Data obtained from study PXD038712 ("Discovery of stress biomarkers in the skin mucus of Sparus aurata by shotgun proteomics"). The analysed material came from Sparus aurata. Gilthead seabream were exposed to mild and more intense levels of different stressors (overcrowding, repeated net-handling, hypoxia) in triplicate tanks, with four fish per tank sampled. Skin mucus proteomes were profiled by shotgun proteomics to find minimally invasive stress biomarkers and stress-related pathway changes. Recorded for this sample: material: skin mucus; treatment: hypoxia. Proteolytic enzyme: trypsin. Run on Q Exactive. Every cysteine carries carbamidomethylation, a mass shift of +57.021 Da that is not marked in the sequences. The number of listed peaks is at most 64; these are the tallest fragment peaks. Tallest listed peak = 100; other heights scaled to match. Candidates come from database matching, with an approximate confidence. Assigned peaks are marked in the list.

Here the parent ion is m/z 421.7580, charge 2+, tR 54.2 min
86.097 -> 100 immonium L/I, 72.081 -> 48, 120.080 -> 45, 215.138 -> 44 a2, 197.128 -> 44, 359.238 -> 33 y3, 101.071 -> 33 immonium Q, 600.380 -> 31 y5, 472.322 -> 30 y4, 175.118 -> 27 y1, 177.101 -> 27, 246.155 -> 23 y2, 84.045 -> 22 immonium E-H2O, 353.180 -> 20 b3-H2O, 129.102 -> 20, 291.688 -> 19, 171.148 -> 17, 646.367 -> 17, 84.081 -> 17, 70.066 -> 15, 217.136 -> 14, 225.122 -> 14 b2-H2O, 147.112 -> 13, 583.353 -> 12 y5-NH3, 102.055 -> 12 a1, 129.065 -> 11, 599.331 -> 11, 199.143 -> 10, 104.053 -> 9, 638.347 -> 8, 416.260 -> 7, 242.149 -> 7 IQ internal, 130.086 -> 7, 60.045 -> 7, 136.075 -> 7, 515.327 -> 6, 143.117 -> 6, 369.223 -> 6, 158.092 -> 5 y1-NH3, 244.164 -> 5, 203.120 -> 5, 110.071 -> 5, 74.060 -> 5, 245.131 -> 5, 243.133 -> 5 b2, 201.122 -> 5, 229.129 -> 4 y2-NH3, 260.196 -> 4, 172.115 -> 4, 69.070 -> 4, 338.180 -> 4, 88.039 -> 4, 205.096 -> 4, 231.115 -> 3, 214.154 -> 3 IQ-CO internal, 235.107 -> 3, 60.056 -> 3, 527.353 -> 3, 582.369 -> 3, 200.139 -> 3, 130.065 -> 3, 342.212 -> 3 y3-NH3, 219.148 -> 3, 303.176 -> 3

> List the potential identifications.
  EIQILAR 0.98